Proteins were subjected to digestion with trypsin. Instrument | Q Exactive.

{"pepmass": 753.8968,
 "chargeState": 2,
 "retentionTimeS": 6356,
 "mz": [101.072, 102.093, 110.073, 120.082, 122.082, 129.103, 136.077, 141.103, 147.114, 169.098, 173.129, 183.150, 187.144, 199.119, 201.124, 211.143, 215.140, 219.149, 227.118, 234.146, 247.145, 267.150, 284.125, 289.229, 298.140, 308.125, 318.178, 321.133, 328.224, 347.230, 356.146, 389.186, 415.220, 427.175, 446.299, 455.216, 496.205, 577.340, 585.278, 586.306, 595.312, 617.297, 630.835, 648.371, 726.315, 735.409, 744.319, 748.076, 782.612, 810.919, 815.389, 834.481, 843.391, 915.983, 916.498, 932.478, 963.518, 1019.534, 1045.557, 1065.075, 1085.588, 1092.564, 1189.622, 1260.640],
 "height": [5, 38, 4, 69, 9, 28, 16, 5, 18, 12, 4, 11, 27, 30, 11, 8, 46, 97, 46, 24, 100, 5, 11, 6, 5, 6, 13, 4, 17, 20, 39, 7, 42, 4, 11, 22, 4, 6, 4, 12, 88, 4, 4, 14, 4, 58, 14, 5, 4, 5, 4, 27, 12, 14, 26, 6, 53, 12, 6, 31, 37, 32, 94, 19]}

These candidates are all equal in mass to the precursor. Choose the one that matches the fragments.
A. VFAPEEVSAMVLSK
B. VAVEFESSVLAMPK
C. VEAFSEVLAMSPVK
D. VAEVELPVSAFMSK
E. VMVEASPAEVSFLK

A: VFAPEEVSAMVLSK. The b and y ion matches total 16 for A, 1 for B, 1 for C, 2 for D and 2 for E.

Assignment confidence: 0.99
Labelled peaks:
  120.082 immonium F
  129.103 y1-H2O
  141.103 int(AP-CO)
  147.114 y1
  169.098 int(AP)
  173.129 int(LS-CO)
  201.124 int(LS)
  219.149 a2
  234.146 y2
  247.145 b2
  298.140 int(APE)
  318.178 b3
  347.230 y3
  356.146 int(PEE)
  389.186 int(VSAM)
  446.299 y4
  455.216 int(PEEV)
  577.340 y5
  586.306 y11-H2O++
  595.312 y11++
  630.835 y12++
  648.371 y6
  735.409 y7
  834.481 y8
  963.518 y9
  1092.564 y10
  1189.622 y11
  1260.640 y12